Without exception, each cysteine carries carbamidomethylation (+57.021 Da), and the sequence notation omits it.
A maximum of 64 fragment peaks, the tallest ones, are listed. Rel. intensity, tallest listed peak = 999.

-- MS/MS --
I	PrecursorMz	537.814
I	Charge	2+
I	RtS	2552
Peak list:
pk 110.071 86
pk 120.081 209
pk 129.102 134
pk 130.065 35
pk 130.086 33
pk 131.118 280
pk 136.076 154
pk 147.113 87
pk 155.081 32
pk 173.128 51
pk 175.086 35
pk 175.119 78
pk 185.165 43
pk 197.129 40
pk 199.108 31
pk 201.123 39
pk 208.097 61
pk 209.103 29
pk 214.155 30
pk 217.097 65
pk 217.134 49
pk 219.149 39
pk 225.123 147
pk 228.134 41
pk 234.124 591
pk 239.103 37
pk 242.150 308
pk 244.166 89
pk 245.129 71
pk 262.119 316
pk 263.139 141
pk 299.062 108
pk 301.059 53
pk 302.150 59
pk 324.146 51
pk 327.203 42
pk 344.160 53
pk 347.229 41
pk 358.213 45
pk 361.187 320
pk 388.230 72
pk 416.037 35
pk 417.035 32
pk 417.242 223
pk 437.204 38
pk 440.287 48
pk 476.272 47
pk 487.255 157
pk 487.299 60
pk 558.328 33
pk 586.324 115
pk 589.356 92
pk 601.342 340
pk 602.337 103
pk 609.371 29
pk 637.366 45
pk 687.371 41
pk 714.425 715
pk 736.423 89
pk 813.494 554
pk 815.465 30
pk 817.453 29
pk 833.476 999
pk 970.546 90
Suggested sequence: LQPFLEVTK, 0.99
Elemental formula: C51H83N11O14; Explained intensity: 35%; Bonds covered: 6 of 8; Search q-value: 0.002; Source protein: L-xylulose reductase (DCXR, Q7Z4W1); Species: Homo sapiens; Specificity: one end was not made by the enzyme
Marked peaks: 147.113 is y1, 347.229 is y3, 476.272 is y4, 589.356 is y5, 736.423 is y6, 833.476 is y7, 417.242 is y7++, 242.150 is b2, 129.102 is y1-H2O, 130.086 is y1-NH3, 815.465 is y7-H2O, 225.123 is b2-NH3, 214.155 is a2, 358.213 is PFL internal, 487.255 is PFLE internal, 586.324 is PFLEV internal, 687.371 is PFLEVT internal, 120.081 is immonium F

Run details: Sample organism: Homo sapiens. The protease here was trypsin. Tandem mass spectra were obtained on Orbitrap Fusion Lumos by means of HCD fragmentation.